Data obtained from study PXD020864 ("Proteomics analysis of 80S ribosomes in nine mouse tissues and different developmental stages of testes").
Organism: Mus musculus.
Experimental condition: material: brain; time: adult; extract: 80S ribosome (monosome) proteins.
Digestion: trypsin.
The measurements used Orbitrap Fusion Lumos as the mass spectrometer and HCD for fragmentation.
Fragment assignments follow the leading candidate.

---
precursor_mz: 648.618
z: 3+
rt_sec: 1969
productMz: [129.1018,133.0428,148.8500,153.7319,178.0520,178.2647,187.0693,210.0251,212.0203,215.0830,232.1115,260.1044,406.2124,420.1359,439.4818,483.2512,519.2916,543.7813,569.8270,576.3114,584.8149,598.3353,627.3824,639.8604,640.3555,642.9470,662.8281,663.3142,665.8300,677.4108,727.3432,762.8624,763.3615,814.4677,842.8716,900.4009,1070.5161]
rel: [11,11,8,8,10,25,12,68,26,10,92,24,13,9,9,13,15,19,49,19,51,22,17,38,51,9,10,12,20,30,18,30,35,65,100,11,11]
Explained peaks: 842.8716 y14^2+; 232.1115 a2; 763.3615 y13^2+ 13C; 762.8624 y13^2+; 260.1044 b2; 576.3114 y5; 543.7813 y9-18^2+; 727.3432 y12^2+; 519.2916 y4; 406.2124 y3; 129.1018 y1-18; 133.0428 a1; 662.8281 y11^2+; 642.9470 p-17^3+; 420.1359 b3
Best candidate: C[Carbamidomethyl]VC[Carbamidomethyl]AEGYRQEDGIC[Carbamidomethyl]VK
How sure: probable, 90%
Other contenders: -
Chemical formula: C78H126N24O28S3
Intensity explained: 42%
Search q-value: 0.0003
Order not fixed by the main ion series: C1-V2, G6-D11, C14-K16